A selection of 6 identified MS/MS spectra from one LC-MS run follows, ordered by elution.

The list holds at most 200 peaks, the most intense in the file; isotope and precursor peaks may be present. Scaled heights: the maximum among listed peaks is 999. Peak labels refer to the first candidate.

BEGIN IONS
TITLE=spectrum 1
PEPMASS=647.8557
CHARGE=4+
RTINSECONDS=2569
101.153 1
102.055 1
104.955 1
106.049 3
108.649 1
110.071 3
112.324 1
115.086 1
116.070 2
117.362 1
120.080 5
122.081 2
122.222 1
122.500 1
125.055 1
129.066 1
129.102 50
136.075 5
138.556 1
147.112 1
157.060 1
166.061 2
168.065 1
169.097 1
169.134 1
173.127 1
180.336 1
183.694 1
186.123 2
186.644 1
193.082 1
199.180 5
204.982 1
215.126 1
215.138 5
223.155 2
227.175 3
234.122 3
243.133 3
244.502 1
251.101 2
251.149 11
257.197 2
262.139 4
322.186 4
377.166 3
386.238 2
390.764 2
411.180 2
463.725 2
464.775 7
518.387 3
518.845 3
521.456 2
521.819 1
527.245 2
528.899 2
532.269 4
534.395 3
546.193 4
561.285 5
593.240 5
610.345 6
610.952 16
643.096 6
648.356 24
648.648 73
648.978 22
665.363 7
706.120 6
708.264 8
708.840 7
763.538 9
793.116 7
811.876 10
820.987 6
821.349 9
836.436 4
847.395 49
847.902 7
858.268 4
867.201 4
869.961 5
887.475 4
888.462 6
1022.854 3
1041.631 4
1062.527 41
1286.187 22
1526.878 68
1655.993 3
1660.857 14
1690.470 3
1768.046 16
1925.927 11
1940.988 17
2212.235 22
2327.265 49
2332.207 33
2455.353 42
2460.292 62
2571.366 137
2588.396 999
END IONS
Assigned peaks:
102.055  imm. E
129.102  b2²⁺
257.197  b2
262.139  y2
377.166  y3
386.238  b3
411.180  y7²⁺
464.775  b8²⁺
593.240  y5
708.264  y6
821.349  y7
887.475  y15²⁺
1041.631  b9
1062.527  y9
1526.878  b13
1660.857  y14
1768.046  b15
2212.235  b19
2327.265  b20
2332.207  y20
2455.353  b21
2460.292  y21
2588.396  precursor
Proposed sequence: KKEETAKLIEKLDIKLDSEDKD
Confidence: high, 90%

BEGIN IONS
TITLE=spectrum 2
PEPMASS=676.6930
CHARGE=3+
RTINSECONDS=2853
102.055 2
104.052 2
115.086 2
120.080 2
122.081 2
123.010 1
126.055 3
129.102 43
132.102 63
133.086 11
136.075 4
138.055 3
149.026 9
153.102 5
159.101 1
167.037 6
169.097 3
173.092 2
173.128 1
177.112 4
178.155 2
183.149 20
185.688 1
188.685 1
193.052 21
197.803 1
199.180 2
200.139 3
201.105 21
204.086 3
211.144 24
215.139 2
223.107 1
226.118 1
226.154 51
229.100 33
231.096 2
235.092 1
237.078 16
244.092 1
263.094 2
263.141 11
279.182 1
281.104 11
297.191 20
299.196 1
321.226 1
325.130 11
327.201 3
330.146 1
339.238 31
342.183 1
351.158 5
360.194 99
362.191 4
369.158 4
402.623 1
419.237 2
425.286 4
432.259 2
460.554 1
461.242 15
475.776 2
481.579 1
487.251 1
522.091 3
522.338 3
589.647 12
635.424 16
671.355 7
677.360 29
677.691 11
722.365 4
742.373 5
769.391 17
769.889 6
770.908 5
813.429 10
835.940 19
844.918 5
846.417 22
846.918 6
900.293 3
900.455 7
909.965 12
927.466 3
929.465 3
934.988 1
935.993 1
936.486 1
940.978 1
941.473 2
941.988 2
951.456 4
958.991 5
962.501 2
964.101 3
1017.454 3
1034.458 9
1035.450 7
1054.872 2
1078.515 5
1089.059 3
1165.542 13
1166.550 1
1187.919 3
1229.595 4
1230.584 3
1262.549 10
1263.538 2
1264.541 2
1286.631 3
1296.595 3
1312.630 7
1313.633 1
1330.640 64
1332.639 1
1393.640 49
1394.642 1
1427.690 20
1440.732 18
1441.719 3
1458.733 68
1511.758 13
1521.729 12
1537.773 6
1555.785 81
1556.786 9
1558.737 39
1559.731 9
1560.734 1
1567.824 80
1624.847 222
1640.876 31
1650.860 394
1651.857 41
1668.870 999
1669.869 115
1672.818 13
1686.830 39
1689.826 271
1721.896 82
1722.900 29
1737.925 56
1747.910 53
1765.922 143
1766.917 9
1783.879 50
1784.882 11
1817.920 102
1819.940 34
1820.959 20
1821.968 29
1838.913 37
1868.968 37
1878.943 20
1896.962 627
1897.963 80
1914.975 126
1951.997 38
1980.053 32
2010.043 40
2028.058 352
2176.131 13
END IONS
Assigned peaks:
104.052  imm. M
132.102  y1
169.097  int. PA
173.092  int. AT
183.149  a2
200.139  int. AK
201.105  int. PM-CO
211.144  b2
226.154  int. PK
229.100  int. PM
263.141  y2
297.191  int. KPA
321.226  b3-H2O
330.146  int. TPM
339.238  b3
342.183  y3-H2O
360.194  y3
425.286  int. KPAK
432.259  b8²⁺
461.242  y4
475.776  b9²⁺
522.338  int. PKPAK
635.424  b6
900.455  y16-H2O²⁺
1078.515  y9
1165.542  y10
1166.550  y10+i
1296.595  y11
1393.640  y12
1394.642  y12+i
1521.729  y13
1567.824  b14
1640.876  a15
1650.860  b15-H2O
1651.857  b15-H2O+i
1668.870  b15
1669.869  b15+i
1689.826  y15
1737.925  a16
1747.910  b16-H2O
1765.922  b16
1766.917  b16+i
1817.920  y16
1868.968  a17
1878.943  b17-H2O
1896.962  b17
1897.963  b17+i
1914.975  y17
2028.058  precursor
Proposed sequence: LPKPAKPMSQMRMATPML
Confidence: very high, 99%

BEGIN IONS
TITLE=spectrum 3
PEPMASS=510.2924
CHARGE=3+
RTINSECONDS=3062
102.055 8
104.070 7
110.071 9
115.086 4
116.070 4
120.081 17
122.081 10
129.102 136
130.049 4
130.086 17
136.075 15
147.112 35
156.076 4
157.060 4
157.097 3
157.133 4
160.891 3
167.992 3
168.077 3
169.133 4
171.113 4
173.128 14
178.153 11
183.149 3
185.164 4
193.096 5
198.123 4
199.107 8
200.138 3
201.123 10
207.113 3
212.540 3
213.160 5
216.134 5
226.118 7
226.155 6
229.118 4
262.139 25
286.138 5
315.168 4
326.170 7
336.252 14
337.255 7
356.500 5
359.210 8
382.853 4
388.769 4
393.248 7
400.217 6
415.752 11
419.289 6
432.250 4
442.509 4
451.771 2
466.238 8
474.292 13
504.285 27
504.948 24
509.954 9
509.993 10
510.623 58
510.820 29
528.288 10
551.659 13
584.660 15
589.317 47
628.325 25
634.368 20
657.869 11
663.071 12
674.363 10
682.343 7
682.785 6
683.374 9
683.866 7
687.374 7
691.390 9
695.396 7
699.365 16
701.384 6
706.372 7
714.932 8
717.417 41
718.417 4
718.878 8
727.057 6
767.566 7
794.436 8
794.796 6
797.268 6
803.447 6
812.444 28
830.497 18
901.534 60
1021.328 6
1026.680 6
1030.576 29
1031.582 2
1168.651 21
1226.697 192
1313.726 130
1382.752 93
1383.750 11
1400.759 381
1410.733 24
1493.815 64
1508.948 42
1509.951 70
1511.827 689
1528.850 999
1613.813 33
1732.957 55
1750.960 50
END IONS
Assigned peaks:
102.055  imm. E
129.102  y1-H2O
130.086  y1-NH3
147.112  y1
198.123  b2-H2O
199.107  b2-NH3
216.134  b2
262.139  y2
286.138  b3-NH3
326.170  int. PVE
359.210  y6²⁺
400.217  b4
415.752  y7²⁺
474.292  y4
504.285  precursor-H2O³⁺
528.288  b10²⁺
589.317  y5
628.325  b6
634.368  b12²⁺
682.343  b7-NH3
699.365  b7
717.417  y6
718.417  y6+i
794.436  b8-H2O
812.444  b8
830.497  y7
901.534  y8
1030.576  y9
1031.582  y9+i
1168.651  b11
1226.697  y11
1313.726  y12
1382.752  b13
1383.750  b13+i
1400.759  y13
1528.850  precursor
Proposed sequence: KSSPVEALKDLVDK
Confidence: very high, 99%

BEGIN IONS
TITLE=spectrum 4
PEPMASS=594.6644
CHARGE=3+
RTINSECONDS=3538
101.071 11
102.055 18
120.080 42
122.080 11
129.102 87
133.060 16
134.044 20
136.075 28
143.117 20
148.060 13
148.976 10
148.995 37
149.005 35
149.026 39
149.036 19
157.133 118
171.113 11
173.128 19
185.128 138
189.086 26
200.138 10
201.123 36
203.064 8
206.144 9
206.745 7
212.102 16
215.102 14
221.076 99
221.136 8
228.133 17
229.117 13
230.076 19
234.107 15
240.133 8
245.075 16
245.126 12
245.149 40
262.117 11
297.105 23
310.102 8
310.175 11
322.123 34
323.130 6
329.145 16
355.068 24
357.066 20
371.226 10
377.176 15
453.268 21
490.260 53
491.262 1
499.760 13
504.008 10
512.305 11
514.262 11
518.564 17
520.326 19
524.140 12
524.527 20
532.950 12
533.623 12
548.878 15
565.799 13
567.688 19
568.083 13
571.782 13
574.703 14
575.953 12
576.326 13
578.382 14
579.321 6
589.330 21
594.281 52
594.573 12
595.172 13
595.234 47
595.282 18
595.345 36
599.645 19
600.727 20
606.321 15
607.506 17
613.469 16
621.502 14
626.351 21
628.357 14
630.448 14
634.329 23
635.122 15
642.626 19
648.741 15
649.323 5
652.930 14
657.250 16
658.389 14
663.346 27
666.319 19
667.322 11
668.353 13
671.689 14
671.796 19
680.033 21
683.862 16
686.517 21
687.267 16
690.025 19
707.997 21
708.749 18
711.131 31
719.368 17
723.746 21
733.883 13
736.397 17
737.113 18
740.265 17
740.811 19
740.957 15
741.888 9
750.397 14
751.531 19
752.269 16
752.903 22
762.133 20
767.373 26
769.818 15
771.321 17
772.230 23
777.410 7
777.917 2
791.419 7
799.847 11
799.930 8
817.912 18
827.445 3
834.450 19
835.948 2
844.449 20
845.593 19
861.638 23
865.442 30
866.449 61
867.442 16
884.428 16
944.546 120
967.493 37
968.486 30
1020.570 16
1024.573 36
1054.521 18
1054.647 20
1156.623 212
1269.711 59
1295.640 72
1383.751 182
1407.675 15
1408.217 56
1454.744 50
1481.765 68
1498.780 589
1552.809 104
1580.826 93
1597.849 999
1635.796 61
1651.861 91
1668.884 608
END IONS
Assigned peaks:
102.055  imm. E
133.060  y1
143.117  int. AV-CO
157.133  a2
171.113  int. AV
185.128  b2
200.138  int. NL-CO
201.123  int. DL-CO
215.102  int. VD
228.133  int. NL
229.117  int. DL
230.076  int. DN
234.107  y2
329.145  int. VDN
371.226  int. KIE
626.351  b6
683.862  y12-NH3²⁺
944.546  y8
1156.623  y10
1269.711  y11
1383.751  y12
1481.765  y13-NH3
1498.780  y13
1580.826  y14-NH3
1597.849  y14
1651.861  y15-NH3
1668.884  y15
Proposed sequence: LAVDNLPDLRKIEATN
Confidence: very high, 99%

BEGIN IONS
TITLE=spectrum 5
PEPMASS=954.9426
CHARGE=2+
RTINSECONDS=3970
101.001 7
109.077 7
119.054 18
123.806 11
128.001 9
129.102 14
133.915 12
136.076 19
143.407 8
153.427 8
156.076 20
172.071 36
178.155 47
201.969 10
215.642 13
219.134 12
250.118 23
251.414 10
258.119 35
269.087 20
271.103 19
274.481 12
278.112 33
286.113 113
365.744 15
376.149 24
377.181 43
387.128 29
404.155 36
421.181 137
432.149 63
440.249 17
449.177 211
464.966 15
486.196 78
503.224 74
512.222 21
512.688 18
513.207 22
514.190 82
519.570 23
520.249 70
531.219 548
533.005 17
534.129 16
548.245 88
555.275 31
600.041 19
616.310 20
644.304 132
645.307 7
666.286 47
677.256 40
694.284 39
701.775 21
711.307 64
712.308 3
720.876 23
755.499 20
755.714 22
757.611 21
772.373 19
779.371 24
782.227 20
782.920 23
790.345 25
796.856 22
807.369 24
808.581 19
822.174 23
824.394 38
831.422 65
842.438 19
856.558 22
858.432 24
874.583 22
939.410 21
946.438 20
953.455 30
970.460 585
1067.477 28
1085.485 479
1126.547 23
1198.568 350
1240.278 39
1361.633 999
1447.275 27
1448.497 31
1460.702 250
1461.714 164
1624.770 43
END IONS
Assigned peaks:
136.076  imm. Y
156.076  y1
172.071  b2
250.118  int. NY-CO
258.119  a3
269.087  b3-NH3
271.103  y2
278.112  int. NY
286.113  b3
376.149  int. PYD
377.181  int. NYV
421.181  a4
432.149  b4-NH3
440.249  int. PTQL
449.177  b4
513.207  y4-H2O
520.249  a5
531.219  y4
548.245  b5
644.304  y5
645.307  y5+i
694.284  b6-NH3
711.307  b6
712.308  b6+i
807.369  b7-NH3
824.394  b7
939.410  b8
970.460  y8
1067.477  y9-H2O
1085.485  y9
1198.568  y10
1361.633  y11
1460.702  y12
1461.714  y12+i
Proposed sequence: GNNYVYIDPTQLPYDH
Confidence: very high, 99%

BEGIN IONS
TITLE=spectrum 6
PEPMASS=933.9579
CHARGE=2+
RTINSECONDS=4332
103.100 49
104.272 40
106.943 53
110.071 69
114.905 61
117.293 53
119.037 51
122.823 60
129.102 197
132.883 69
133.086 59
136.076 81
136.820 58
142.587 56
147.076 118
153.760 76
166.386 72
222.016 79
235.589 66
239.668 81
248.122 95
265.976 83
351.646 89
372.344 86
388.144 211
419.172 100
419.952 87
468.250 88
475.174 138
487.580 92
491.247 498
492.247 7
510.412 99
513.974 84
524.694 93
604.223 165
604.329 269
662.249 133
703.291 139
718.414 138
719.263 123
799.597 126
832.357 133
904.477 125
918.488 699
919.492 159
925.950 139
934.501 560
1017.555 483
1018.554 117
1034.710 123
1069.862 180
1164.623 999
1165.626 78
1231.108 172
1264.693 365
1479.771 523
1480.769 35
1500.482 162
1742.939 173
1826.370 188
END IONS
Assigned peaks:
147.076  y1
248.122  y2
388.144  b4
475.174  b5
491.247  y4
492.247  y4+i
604.223  b6
604.329  y5
703.291  b7
832.357  b8-H2O
918.488  y8
919.492  y8+i
1017.555  y9
1018.554  y9+i
1164.623  y10
1165.626  y10+i
1479.771  y13
1480.769  y13+i
Proposed sequence: DSGQSEVFVSNILKDTQ
Confidence: very high, 99%

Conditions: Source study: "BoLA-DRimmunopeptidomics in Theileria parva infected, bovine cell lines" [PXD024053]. Species sampled: Bos taurus. Enzyme field: none; sample not digested.